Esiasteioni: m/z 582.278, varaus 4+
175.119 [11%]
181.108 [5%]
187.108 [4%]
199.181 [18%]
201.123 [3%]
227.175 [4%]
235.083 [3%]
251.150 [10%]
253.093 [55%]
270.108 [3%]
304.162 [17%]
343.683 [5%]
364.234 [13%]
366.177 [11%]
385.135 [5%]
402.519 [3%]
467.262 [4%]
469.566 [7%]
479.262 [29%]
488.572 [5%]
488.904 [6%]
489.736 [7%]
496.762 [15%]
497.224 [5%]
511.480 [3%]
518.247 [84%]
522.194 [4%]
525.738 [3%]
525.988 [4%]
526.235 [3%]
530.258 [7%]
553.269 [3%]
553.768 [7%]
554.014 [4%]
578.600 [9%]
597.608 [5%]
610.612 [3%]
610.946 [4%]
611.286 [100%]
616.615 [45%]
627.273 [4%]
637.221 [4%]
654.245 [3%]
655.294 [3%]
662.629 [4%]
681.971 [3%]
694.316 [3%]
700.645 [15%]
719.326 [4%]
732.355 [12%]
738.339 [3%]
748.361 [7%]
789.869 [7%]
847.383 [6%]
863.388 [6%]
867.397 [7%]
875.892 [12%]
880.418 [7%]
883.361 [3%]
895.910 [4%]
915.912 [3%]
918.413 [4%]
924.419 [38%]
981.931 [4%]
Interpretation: ILHDPGDDK[+114.0429]WGYERPEER
Posterior probability: 99%
Calculated mass: 2325.0774 Da
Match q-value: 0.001
Protein match: Probable ubiquitin-conjugating enzyme E2 7 (ubc-7, P34477)
Protein's organism: Caenorhabditis elegans
Neutral mass: 2325.083 Da
Order taken from the database: Y12-E13, P15-E16
Fragment matches:
mz,ion
175.119,y1
199.181,a2
227.175,b2
251.150,int LH
253.093,int HD
270.108,int DPG
304.162,y2
343.683,y5²⁺
364.234,b3
366.177,int LHD
385.135,int DPGD
479.262,b4
488.572,y10³⁺
488.904,y10³⁺ isotope
489.736,y7²⁺
518.247,y8²⁺
525.738,y16⁴⁺
525.988,y16⁴⁺ isotope
526.235,y16⁴⁺ 2nd isotope
530.258,y4
553.269,b9²⁺
611.286,y9²⁺
616.615,y14³⁺
627.273,int PGDDK[+114.0429]
700.645,y16³⁺
732.355,y10²⁺
738.339,y17³⁺
748.361,b7
789.869,y11²⁺
847.383,y12²⁺
863.388,b8
875.892,y13²⁺
915.912,y14-NH3²⁺
924.419,y14²⁺
981.931,y15²⁺

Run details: The sample was taken from Caenorhabditis elegans. Experimental condition: material: whole worms; genotype: wild type; time: day 5 of adulthood; extract: diGly (K-ε-GG) peptide enrichment; treatment: rpn-6 RNAi. The proteins underwent trypsin digestion. The fragmentation method was HCD, and the measurements were made on Q Exactive HF.